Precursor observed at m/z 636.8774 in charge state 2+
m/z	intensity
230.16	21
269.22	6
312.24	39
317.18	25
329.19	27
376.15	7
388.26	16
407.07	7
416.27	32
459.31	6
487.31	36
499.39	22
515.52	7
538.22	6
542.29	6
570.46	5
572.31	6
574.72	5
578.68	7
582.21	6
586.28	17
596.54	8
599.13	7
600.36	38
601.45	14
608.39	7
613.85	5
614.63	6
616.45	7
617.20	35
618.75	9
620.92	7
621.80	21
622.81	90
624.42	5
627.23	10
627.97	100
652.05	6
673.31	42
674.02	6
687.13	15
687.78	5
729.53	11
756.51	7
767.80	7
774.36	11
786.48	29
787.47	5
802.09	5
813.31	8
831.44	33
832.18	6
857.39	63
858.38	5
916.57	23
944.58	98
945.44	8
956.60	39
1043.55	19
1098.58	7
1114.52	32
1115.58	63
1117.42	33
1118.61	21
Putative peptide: [TMT6plex]-SVALSSGLPGR
Estimated probability: 0.99
Modified residues: a TMT 6/10/11-plex tag on the N-terminus
Molecular formula: C52[13C]4H98N15[15N]O17
Monoisotopic mass: 1271.7400 Da
Intensity explained: 55%
Bonds covered: 9 of 10
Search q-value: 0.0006
Species: Mus musculus
Stretches of unproven order: P9-G10
Fragment assignments:
| m/z | ion |
|---|---|
| 329.19 | y3 |
| 499.39 | y5 |
| 586.28 | y6 |
| 673.31 | y7 |
| 786.48 | y8 |
| 857.39 | y9 |
| 956.60 | y10 |
| 317.18 | b1 |
| 416.27 | b2 |
| 487.31 | b3 |
| 600.36 | b4 |
| 774.36 | b6 |
| 831.44 | b7 |
| 944.58 | b8 |
| 1098.58 | b10 |
| 756.51 | b6-H2O |
| 388.26 | a2 |
| 459.31 | a3 |
| 572.31 | a4 |
| 916.57 | a8 |
| 627.97 | parent-H2O^2 |
| 601.45 | b4+i |
| 787.47 | y8+i |
| 858.38 | y9+i |
| 945.44 | b8+i |

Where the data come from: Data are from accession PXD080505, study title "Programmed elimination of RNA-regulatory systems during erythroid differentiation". Organisms in this study: Homo sapiens and Mus musculus. The sample: material: sorted blood reticulocytes; method: TMT multiplexed, SPS-MS3 with FAIMS; fraction: BPRP fraction 08. The proteins were cleaved with trypsin. MS/MS fragmentation: CID. MS2 resolution: low (0.5 m/z tolerance).